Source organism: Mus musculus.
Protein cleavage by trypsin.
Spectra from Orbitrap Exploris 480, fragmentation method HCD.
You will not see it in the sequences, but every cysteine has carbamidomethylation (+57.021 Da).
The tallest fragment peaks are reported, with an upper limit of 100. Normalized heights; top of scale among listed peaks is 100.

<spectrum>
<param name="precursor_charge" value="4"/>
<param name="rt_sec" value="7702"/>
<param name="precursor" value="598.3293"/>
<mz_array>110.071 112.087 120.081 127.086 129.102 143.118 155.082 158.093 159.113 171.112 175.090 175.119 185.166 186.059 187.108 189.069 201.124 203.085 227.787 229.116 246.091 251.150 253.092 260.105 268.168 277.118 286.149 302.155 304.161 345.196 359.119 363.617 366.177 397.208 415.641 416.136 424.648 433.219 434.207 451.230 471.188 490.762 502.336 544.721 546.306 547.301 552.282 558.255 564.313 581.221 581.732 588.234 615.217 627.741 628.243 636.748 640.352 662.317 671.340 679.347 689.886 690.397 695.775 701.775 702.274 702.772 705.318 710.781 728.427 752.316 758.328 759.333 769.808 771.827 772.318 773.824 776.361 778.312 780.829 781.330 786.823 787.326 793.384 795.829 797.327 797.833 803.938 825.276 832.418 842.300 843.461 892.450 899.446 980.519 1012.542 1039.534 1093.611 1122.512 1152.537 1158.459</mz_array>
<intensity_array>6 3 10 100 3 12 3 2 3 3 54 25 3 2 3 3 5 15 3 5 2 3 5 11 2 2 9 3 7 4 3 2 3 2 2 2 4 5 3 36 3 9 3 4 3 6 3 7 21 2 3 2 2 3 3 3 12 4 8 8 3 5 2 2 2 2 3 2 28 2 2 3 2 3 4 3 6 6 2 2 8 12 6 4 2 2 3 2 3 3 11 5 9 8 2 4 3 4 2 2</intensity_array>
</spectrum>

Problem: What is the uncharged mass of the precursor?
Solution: (m/z − 1.00728) × 4 = 2389.288 Da.

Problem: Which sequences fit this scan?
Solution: AKDQDILDLVSVLHDPETLLR [very strong, 99%]

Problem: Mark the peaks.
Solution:
- imm(H), 110.071
- imm(R-17), 112.087
- y1-17, 158.093
- y1, 175.119
- internal-DQD, 359.119
- internal-LHD, 366.177
- y8^2, 490.762
- y4, 502.336
- y9^2, 547.301
- b5, 558.255
- y11^2, 640.352
- b6, 671.340
- y12^2, 689.886
- y6, 728.427
- y14^2, 803.938
- y7, 843.461
- b8, 899.446
- y8, 980.519
- b9, 1012.542
- y9, 1093.611

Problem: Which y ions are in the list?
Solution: y1, y4, y6, y7, y8, y9, y11, y12 and y14.

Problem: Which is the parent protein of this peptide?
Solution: Porphobilinogen deaminase (Hmbs, P22907), residues 226 to 246.

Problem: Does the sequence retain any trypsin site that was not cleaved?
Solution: The count is 1, after K2.